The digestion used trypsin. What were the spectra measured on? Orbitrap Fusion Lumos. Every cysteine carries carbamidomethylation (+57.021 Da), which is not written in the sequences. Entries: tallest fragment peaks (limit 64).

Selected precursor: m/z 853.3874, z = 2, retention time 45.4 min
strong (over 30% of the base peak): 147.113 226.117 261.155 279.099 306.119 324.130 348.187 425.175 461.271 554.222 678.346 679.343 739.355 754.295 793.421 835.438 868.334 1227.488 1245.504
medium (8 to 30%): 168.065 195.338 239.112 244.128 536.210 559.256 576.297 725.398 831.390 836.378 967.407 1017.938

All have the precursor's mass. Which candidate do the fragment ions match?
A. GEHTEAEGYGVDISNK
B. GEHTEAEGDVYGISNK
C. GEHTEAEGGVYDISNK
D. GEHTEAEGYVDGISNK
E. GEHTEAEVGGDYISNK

The answer is C.

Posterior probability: 0.99
Marked peaks: {"868.334": "b9", "324.130": "b3", "348.187": "y3", "306.119": "b3-H2O", "261.155": "y2", "554.222": "b5", "739.355": "y6", "425.175": "b4", "1227.488": "b12-H2O", "461.271": "y4", "279.099": "int. YD", "1245.504": "b12", "754.295": "b7", "147.113": "y1", "576.297": "y5", "239.112": "int. HT", "244.128": "y2-NH3", "536.210": "b5-H2O", "967.407": "b10"}